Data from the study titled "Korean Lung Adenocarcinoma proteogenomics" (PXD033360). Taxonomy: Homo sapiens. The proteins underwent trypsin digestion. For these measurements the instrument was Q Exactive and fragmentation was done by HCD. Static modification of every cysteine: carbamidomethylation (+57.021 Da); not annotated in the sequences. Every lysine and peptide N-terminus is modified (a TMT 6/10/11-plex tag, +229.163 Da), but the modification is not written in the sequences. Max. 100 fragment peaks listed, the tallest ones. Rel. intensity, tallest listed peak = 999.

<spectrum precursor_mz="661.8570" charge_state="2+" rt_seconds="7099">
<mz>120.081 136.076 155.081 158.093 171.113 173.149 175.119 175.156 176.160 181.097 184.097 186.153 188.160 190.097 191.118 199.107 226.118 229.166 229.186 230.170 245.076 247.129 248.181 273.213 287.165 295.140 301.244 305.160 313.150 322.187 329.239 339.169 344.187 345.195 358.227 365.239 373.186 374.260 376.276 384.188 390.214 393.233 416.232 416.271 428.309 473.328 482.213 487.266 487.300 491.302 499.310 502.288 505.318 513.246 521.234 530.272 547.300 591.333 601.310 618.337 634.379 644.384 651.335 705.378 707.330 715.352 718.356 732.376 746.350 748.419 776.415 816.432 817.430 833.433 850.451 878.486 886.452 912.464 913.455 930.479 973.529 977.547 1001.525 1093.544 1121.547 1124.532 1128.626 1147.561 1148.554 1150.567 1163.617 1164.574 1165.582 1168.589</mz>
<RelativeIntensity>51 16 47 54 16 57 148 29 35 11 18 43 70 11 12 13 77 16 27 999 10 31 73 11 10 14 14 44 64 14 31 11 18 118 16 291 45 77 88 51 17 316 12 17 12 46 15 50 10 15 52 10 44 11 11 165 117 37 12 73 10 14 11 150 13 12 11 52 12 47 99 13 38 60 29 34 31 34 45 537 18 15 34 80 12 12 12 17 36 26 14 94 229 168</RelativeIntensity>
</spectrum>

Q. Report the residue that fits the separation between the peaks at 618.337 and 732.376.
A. The residue mass of asparagine (N) is 114.043, which matches the gap of 114.039.

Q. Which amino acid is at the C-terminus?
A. R (arginine).

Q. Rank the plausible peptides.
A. YPTNAPGAFR
Estimated confidence: confident

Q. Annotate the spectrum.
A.
230.17  whole tag
930.48  b7
393.23  b1
365.24  a1
530.27  y5-NH3
705.38  b4
175.12  y1
547.30  y5
776.42  b5
226.12  int(APG)
618.34  y6
313.15  int(PTN)
833.43  y8
158.09  y1-NH3
732.38  y7
120.08  immonium F
384.19  int(PTNA)
748.42  a5
155.08  int(PG)
373.19  int(PGAF)
913.46  b7-NH3
305.16  y2-NH3
591.33  b3
1001.53  b8
973.53  a8
136.08  immonium Y
171.11  int(PT-CO)
322.19  y2
295.14  int(PTN-H2O)
199.11  int(PT)
715.35  y7-NH3
601.31  y6-NH3
181.10  int(PT-H2O)

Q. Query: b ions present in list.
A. b1, b3, b4, b5, b7 and b8.

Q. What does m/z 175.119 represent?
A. The signal at m/z 175.119 is annotated y1: the last residue (R), charge 1+.

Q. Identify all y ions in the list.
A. y1, y2, y5, y6, y7 and y8.

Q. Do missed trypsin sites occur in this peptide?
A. Zero missed sites.